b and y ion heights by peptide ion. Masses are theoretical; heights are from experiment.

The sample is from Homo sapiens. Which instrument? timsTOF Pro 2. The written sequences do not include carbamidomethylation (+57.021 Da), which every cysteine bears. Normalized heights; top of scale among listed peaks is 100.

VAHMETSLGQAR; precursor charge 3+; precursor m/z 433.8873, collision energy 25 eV
	(246.156,6) y2
	(272.664,9) y5++
	(284.631,9) b5++
	(308.172,26) b3
	(316.180,6) y6++
	(335.155,7) b6++
	(374.215,16) y3
	(378.671,7) b7++
	(431.225,9) y8++
	(431.236,100) y4
	(439.212,15) b4
	(544.320,47) y5
	(563.271,2) b11++
	(565.275,14) y10++
	(568.255,17) b5
	(600.793,2) y11++
	(631.352,10) y6
	(669.302,21) b6
	(732.400,4) y7
	(756.334,34) b7
	(861.442,6) y8
	(869.419,6) b8
	(926.440,3) b9
	(992.483,5) y9

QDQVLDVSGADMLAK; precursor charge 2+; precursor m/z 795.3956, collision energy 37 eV
	(244.093,22) b2
	(331.234,12) y3
	(372.151,37) b3
	(462.274,13) y4
	(471.220,32) b4
	(577.301,27) y5
	(584.304,24) b5
	(648.339,24) y6
	(699.331,9) b6
	(705.360,72) y7
	(792.392,100) y8
	(798.399,19) b7
	(885.431,8) b8
	(891.460,49) y9
	(942.453,11) b9
	(1006.487,38) y10
	(1013.490,3) b10
	(1119.571,18) y11
	(1128.517,6) b11
	(1218.640,8) y12
	(1346.698,3) y13
	(1443.678,8) b14

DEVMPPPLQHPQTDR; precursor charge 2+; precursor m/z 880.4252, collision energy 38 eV
	(245.077,35) b2
	(344.145,71) b3
	(572.238,10) b5
	(616.305,40) y5
	(753.364,40) y6
	(879.428,49) b8
	(881.422,100) y7
	(1091.559,33) y9
	(1144.546,33) b10
	(1188.612,29) y10
	(1285.665,40) y11